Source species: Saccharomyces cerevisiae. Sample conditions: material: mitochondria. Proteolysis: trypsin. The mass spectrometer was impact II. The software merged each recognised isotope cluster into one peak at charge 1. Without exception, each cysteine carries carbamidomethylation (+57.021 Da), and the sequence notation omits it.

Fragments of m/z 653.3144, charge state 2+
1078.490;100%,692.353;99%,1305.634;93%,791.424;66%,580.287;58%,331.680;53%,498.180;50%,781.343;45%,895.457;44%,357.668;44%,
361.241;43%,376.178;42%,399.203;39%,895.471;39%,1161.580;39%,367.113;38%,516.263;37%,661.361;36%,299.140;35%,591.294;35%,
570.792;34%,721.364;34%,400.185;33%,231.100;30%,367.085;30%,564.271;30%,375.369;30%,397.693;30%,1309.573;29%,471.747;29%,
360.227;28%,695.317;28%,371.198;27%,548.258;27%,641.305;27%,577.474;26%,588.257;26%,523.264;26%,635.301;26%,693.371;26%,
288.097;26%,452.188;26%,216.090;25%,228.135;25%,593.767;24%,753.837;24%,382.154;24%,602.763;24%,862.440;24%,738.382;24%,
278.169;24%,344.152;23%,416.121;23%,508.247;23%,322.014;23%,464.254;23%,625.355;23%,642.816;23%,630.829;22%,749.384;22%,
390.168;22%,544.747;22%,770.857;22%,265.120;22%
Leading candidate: LNDGDVTSEVEK (confidence 90%)
Molecular formula: C53H88N14O24; Mass error: +3.6 ppm; Intensity explained: 20%; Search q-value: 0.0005; Source protein: Delta(3,5)-Delta(2,4)-dienoyl-CoA isomerase (DCI1, Q08558); Protein's organism: Saccharomyces cerevisiae; Measured neutral mass: 1304.614 Da; Order not shown by the fragments: L1-N2, D3-G4, S8-K12
Peak labels: y5 (591.294) | y6 (692.353) | y7 (791.424) | y10 (1078.490) | b2 (228.135) | b4 (400.185) | y11-17^2 (588.257) | b5-17 (498.180)